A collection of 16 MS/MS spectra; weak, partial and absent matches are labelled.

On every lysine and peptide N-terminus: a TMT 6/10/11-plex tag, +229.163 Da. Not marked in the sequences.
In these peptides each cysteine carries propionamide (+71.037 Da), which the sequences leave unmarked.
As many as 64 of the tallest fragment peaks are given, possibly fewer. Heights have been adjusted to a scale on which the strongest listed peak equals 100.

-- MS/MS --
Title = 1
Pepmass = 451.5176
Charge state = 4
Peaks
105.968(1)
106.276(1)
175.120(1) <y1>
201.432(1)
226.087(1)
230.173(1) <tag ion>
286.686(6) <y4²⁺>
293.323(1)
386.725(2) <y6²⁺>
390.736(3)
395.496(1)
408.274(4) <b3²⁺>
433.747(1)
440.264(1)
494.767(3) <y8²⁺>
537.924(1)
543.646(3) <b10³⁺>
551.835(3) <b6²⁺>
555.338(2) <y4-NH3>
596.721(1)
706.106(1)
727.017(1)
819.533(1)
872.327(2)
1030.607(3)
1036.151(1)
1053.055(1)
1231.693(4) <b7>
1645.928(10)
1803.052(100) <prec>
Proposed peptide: LKDSEAELQRR (secure, 99%)
Modifications: only the fixed ones
Cleavages seen: 5 of 10

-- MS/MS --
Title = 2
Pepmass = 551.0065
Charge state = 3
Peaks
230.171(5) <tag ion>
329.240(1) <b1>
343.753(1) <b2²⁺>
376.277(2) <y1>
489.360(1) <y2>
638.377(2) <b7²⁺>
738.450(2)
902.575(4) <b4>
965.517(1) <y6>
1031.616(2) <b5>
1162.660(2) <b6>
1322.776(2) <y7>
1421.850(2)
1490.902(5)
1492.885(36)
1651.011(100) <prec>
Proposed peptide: VKSEEMIK (probable, 90%)
Modifications: only the fixed ones
Cleavages seen: 6 of 7

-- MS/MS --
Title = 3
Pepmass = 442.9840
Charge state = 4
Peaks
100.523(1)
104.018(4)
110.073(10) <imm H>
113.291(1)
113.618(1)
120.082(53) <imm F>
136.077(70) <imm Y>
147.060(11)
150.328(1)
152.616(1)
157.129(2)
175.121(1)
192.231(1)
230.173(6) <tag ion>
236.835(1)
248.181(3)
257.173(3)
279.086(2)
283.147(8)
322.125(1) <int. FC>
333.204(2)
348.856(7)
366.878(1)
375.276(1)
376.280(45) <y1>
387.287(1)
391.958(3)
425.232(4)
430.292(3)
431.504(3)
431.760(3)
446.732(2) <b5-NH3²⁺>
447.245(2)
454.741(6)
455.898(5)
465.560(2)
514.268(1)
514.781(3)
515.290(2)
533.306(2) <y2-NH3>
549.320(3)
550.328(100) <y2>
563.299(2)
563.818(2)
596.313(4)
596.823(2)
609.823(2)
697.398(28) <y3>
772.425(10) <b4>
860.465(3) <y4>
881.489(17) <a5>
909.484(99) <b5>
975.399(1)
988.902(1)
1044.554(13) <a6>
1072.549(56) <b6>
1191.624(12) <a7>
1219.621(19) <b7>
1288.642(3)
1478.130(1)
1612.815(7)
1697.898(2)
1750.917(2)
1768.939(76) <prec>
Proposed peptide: QREEHYFCK (probable, 90%)
Modifications: only the fixed ones
Cleavages seen: 5 of 8

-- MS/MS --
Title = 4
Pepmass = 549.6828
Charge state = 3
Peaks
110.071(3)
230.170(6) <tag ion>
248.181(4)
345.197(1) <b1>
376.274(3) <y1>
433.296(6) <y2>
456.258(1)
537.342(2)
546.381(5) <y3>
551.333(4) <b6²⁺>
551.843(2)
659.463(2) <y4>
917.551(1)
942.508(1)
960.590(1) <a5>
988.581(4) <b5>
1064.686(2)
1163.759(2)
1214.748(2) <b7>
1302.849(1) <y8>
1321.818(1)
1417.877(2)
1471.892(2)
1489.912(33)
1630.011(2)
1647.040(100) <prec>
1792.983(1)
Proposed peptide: DKTGQLLGK (probable, 90%)
Modifications: only the fixed ones
Cleavages seen: 5 of 8

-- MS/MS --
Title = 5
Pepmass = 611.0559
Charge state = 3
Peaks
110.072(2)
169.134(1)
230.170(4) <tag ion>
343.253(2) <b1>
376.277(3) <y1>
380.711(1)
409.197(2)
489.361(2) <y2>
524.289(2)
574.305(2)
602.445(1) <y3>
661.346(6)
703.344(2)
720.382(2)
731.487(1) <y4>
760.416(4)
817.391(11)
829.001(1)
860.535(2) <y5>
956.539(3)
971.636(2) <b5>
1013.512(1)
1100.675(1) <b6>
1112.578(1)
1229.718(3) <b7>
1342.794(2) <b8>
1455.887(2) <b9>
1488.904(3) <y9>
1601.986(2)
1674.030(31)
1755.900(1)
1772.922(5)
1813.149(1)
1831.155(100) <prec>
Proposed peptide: IAKAEEELIK (probable, 90%)
Modifications: only the fixed ones
Cleavages seen: 6 of 9

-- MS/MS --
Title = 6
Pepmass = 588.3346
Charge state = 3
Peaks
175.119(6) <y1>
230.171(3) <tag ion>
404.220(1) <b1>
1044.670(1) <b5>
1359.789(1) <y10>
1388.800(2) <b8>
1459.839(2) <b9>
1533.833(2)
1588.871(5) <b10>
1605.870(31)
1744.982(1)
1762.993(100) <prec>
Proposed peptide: CAIKVEQSAER (probable, 90%)
Modifications: only the fixed ones
Cleavages seen: 5 of 10

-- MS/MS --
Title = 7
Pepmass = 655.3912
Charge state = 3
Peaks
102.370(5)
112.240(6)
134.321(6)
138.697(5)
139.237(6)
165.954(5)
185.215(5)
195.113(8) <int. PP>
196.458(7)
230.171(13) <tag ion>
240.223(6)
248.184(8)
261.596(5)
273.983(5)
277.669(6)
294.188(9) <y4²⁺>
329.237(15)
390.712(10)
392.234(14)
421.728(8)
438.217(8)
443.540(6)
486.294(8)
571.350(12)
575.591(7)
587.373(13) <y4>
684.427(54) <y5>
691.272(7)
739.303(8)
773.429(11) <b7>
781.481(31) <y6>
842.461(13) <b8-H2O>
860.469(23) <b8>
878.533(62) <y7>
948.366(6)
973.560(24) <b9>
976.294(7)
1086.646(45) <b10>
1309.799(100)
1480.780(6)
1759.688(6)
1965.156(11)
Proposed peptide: ASGTGGLSLLPPPPGGK (probable, 90%)
Modifications: only the fixed ones
Cleavages seen: 7 of 16

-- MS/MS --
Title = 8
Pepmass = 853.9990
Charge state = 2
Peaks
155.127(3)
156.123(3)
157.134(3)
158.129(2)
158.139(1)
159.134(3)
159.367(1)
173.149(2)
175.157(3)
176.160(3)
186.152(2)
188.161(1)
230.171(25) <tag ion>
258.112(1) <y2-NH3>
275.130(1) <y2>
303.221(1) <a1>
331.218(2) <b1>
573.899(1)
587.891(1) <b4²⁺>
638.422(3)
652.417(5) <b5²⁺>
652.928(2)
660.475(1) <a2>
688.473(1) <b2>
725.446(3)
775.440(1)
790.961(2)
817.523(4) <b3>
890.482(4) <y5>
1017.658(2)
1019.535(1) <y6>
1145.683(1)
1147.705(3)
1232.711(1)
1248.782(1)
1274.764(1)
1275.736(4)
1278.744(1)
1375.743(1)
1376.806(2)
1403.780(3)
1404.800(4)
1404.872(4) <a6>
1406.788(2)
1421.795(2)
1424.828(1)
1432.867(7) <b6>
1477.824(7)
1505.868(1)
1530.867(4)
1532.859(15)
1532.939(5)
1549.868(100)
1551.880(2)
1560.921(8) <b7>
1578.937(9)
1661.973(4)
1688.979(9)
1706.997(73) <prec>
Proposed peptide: TKEKEEQQ (probable, 90%)
Modifications: only the fixed ones
Cleavages seen: 7 of 7

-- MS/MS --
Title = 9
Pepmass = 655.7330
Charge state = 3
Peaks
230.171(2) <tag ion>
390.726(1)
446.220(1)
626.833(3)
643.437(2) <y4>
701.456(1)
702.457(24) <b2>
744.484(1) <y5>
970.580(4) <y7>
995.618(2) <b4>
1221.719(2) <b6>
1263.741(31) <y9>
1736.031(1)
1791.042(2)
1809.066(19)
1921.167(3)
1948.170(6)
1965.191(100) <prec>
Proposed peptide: KDHRPETPGIK (probable, 90%)
Modifications: only the fixed ones
Cleavages seen: 4 of 10

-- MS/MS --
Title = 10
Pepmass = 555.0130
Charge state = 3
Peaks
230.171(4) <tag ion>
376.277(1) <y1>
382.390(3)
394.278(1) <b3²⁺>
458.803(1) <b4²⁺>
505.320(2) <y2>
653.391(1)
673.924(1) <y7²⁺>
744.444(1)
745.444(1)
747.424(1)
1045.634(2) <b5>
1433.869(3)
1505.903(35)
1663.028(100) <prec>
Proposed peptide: SLKEEIEK (probable, 90%)
Modifications: only the fixed ones
Cleavages seen: 6 of 7

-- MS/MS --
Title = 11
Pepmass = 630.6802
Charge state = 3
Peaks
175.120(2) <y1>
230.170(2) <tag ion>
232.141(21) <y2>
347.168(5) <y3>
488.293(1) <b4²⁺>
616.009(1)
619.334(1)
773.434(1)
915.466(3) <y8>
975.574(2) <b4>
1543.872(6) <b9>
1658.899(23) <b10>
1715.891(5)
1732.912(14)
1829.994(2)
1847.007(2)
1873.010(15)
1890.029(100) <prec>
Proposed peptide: MKQEPVRTDDGR (probable, 90%)
Modifications: only the fixed ones
Cleavages seen: 4 of 11

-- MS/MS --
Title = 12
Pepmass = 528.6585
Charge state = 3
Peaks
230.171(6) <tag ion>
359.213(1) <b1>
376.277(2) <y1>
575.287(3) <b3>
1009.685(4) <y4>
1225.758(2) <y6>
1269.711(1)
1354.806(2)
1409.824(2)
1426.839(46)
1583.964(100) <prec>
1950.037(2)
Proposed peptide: ETDKYIK (probable, 90%)
Modifications: only the fixed ones
Cleavages seen: 3 of 6

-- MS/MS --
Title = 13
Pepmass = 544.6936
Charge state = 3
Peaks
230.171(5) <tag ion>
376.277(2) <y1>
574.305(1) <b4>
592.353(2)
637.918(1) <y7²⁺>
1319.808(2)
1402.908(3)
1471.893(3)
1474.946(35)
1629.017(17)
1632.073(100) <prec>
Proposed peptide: GASEIVLKK (probable, 90%)
Modifications: only the fixed ones
Cleavages seen: 3 of 8

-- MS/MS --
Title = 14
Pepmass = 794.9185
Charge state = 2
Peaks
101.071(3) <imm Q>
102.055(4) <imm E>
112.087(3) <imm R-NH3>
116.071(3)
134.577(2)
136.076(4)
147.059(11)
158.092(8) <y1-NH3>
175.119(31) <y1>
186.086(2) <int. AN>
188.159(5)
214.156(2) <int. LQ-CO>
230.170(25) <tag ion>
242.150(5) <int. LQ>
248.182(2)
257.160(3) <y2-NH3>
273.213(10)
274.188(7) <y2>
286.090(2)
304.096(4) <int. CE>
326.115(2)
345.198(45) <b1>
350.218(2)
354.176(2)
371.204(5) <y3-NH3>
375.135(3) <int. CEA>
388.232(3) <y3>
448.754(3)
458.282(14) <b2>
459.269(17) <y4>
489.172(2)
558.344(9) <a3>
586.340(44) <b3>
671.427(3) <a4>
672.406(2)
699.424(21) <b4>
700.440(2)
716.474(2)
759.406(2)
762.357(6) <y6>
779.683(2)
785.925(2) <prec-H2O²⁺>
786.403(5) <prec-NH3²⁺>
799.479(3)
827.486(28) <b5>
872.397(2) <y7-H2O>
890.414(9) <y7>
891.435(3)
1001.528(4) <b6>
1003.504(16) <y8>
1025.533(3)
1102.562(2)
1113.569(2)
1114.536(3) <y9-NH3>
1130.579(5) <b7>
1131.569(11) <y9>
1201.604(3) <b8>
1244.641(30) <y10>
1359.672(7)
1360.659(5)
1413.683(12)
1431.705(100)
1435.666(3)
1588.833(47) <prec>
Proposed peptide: DLQLQCEANVR (secure, 99%)
Modifications: only the fixed ones
Cleavages seen: 10 of 10

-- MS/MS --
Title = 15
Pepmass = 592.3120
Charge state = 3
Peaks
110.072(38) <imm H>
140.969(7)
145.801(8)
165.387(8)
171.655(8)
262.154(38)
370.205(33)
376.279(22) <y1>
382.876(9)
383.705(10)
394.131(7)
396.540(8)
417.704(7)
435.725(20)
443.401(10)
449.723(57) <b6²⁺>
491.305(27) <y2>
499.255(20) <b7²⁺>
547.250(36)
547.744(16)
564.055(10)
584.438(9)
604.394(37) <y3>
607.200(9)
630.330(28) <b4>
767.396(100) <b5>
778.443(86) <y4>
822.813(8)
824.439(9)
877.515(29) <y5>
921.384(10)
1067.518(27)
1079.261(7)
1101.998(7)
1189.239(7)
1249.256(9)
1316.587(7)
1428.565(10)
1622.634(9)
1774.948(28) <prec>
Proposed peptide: DIDGHMVCLDK (secure, 99%)
Modifications: only the fixed ones
Cleavages seen: 7 of 10

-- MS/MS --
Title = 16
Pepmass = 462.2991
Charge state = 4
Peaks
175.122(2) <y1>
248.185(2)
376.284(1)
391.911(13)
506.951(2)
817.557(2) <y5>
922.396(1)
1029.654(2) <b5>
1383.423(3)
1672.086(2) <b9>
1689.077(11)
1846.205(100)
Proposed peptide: KALEELATKR (uncertain, 60%)

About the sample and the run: Taxonomy: Mus musculus. The study asks how loss of fatty acid 2-hydroxylase (FA2H), the cause of spastic paraplegia 35, changes the protein make-up of central nervous system myelin. Brain myelin from wild-type and FA2H knockout mice aged 6, 13 and 17 months was compared by TMT-labelled quantitative proteomics. Cleaved with trypsin. Which instrument? LTQ Orbitrap Velos. Fragment m/z values are singly charged equivalents where a charge could be assigned, and as recorded otherwise.